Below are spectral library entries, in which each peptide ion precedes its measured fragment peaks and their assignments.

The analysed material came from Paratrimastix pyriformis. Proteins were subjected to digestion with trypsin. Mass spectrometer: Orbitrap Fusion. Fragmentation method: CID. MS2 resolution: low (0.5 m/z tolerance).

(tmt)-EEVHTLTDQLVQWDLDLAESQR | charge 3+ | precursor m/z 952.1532
'390.3': 140 [y3]
'473.4': 742
'474.3': 366
'519.3': 196 [y4]
'577.8': 128 [b8^2+]
'586.2': 95
'590.2': 195 [y5]
'642.1': 593 [b9^2+]
'684.6': 137
'698.6': 999 [b10^2+]
'703.3': 151 [y6]
'724.4': 92 [b4]
'748.1': 676 [b11^2+]
'812.3': 996 [b12^2+]
'818.5': 198 [y7]
'905.3': 369 [b13^2+]
'931.9': 219
'940.8': 158
'962.8': 162 [b14^2+]
'1019.0': 108 [b15^2+]
'1019.8': 142
'1046.6': 298 [y9]
'1047.7': 190 [y9 iso1]
'1077.0': 382 [b16^2+]
'1133.6': 417 [b17^2+]
'1169.1': 551
'1214.5': 94
'1232.8': 393 [y10]
'1233.7': 626
'1234.6': 110
'1341.3': 92
'1343.8': 100
'1360.7': 303 [y11]
'1361.8': 260 [y11 iso1]
'1395.7': 198 [b10]
'1396.7': 331
'1413.7': 234
'1414.8': 363
'1459.8': 160 [y12]
'1460.8': 176 [y12 iso1]
Estimated probability: 0.99

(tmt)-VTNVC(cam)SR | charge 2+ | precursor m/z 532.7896
'158.0': 74 [y1-NH3]
'175.2': 144 [y1]
'230.3': 568
'245.2': 111 [y2-NH3]
'248.2': 71
'262.3': 76 [y2]
'301.3': 257 [a1]
'322.3': 61
'329.3': 394 [b1]
'356.8': 101
'405.2': 206 [y3-NH3]
'422.1': 67 [y3]
'430.3': 110 [b2]
'447.4': 64
'487.3': 473
'500.7': 80
'510.7': 476
'511.8': 290
'517.8': 114
'521.3': 121 [y4]
'524.0': 985 [precursor-H2O^2+]
'526.2': 60 [b3-H2O]
'544.4': 380 [b3]
'615.2': 171
'635.3': 156 [y5]
'643.3': 734 [b4]
'644.4': 75 [b4 iso1]
'712.3': 125
'736.3': 999 [y6]
'737.4': 63 [y6 iso1]
'775.5': 71 [a5]
'803.5': 541 [b5]
'835.4': 307
'890.6': 275 [b6]
'906.4': 533
'907.4': 476
'908.4': 188
'909.3': 351
'910.4': 673
'911.7': 66
Estimated probability: 0.99